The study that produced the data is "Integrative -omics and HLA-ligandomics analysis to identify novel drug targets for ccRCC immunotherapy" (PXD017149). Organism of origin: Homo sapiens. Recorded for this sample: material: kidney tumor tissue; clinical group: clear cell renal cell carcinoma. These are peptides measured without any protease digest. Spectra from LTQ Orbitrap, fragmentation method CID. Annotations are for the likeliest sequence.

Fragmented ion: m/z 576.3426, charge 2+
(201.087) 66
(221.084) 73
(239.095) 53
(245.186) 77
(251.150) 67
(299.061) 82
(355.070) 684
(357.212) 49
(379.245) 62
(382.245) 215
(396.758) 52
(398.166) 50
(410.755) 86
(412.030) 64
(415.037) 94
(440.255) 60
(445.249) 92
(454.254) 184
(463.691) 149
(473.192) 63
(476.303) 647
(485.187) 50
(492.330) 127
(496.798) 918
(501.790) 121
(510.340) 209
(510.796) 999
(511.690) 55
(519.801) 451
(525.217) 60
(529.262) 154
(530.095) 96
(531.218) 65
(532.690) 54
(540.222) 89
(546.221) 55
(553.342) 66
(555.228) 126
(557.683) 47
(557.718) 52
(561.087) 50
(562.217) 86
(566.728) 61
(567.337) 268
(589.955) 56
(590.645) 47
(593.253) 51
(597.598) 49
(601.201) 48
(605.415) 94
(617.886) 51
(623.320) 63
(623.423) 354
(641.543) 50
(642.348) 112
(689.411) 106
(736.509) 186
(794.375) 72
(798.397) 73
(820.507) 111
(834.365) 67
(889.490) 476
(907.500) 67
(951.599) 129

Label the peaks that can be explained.
y2 245.186 | y3 382.245 | y4 510.340 | y5 623.423 | y6 736.509 | y8 951.599 | y8^2 476.303 | b2 201.087 | b5 529.262 | b6 642.348 | b8 907.500 | b8^2 454.254 | b9^2 510.796 | y4-H2O 492.330 | b4-H2O 398.166 | b8-H2O 889.490 | b8-H2O^2 445.249 | b9-H2O^2 501.790 | parent-H2O^2 567.337 | HL internal 251.150 | LKH internal 379.245

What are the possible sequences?
AESQILKHLL (confidence 99%)

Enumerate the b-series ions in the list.
b2, b5, b6, b8 and b9.

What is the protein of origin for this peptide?
Nicotinamide N-methyltransferase (NNMT, P40261), residues 33 to 42.

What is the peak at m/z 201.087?
m/z 201.087 is due to b2, that is, the first 2 residues (AE), charge 1+.